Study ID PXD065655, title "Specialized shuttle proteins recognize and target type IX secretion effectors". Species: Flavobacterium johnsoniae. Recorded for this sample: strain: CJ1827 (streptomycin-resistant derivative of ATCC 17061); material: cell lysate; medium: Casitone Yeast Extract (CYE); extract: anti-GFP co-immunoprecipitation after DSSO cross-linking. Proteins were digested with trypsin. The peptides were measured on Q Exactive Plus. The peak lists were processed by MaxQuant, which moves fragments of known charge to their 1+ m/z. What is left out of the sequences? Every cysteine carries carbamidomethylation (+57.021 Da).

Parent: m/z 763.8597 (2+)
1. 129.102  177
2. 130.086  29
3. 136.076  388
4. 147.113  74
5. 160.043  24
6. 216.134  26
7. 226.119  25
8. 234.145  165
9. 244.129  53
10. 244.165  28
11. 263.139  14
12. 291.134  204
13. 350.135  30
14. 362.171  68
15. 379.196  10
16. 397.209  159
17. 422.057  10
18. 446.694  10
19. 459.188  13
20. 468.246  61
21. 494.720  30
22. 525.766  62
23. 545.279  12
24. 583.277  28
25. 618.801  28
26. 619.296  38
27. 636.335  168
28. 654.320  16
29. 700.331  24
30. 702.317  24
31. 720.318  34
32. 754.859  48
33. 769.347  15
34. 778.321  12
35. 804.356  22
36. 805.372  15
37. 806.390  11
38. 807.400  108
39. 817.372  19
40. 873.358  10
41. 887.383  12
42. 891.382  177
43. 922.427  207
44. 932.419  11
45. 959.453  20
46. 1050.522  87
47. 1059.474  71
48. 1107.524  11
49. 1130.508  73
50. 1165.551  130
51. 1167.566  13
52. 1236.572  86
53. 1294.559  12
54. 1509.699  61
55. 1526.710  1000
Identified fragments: 147.113 y1 | 234.145 y2 | 397.209 y3 | 468.246 y4 | 636.335 y6 | 807.400 y8 | 922.427 y9 | 1050.522 y10 | 525.766 y10^2+ | 1165.551 y11 | 583.277 y11^2+ | 1236.572 y12 | 618.801 y12^2+ | 700.331 y13^2+ | 291.134 b2 | 362.171 b3 | 720.318 b6 | 891.382 b8 | 494.720 b9^2+ | 1059.474 b10 | 1130.508 b11 | 129.102 y1-H2O | 130.086 y1-NH3 | 216.134 y2-H2O | 379.196 y3-H2O | 459.188 b4-H2O | 702.317 b6-H2O | 263.139 a2 | 754.859 prec-H2O^2+ | 1526.710 prec | 244.129 int DK | 350.135 int YAD | 136.076 imm. Y
Suggested sequence: (+27.99)-VYADKDGNPAAYSK (moderate, 80%)
Observed mass: 1525.705 Da